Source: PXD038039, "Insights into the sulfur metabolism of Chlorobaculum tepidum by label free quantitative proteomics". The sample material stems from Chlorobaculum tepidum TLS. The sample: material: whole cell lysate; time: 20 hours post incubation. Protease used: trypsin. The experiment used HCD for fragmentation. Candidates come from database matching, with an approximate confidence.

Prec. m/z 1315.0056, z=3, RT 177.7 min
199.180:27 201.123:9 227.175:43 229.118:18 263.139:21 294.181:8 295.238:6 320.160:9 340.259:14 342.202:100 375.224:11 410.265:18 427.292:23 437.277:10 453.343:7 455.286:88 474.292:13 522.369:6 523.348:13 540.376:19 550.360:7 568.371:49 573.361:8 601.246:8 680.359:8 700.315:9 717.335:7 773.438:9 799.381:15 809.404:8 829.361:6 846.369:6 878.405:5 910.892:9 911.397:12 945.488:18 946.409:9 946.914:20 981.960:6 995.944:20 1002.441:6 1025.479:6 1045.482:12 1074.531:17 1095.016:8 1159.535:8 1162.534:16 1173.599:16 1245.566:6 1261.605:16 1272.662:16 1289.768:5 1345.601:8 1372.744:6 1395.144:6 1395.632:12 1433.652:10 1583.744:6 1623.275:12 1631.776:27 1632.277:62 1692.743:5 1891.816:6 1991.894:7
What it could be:
* LLDILLPPVSGLEESEHVGDEEEAVVVEGDAEVVVEK, strong, 90%
Modifications: none
Elemental formula: C173H280N40O64
Share of listed intensity explained: 62%
Bonds covered: 13 of 36
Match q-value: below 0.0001
Protein match: ATP-dependent protease ATPase subunit HslU (hslU, Q8KD63)
Residues: 147-183
Precursor neutral mass: 3941.995 Da
Stretches of unproven order: P7-V25, G29-D30, A31-E32, V35-K37
Marked peaks:
199.180 27 a2
201.123 9 int LD-CO
227.175 43 b2
229.118 18 int LD
263.139 21 unknown
294.181 8 int PPV
295.238 6 unknown
320.160 9 unknown
340.259 14 int ILL
342.202 100 b3
375.224 11 y3
410.265 18 unknown
427.292 23 a4
437.277 10 b4-H2O
453.343 7 unknown
455.286 88 b4
474.292 13 y4
522.369 6 unknown
523.348 13 unknown
540.376 19 a5
550.360 7 b5-H2O
568.371 49 b5
573.361 8 y5
601.246 8 unknown
680.359 8 unknown
700.315 9 unknown
717.335 7 unknown
773.438 9 y7
799.381 15 unknown
809.404 8 unknown
829.361 6 unknown
846.369 6 unknown
878.405 5 unknown
910.892 9 unknown
911.397 12 unknown
945.488 18 y9
946.409 9 unknown
946.914 20 unknown
981.960 6 unknown
995.944 20 unknown
1002.441 6 unknown
1025.479 6 unknown
1045.482 12 unknown
1074.531 17 y10
1095.016 8 unknown
1159.535 8 unknown
1162.534 16 unknown
1173.599 16 y11
1245.566 6 unknown
1261.605 16 unknown
1272.662 16 y12
1289.768 5 unknown
1345.601 8 unknown
1372.744 6 unknown
1395.144 6 unknown
1395.632 12 unknown
1433.652 10 unknown
1583.744 6 unknown
1623.275 12 y31-NH3 2+
1631.776 27 y31 2+
1632.277 62 y31 2+ isotope
1692.743 5 unknown
1891.816 6 unknown
1991.894 7 unknown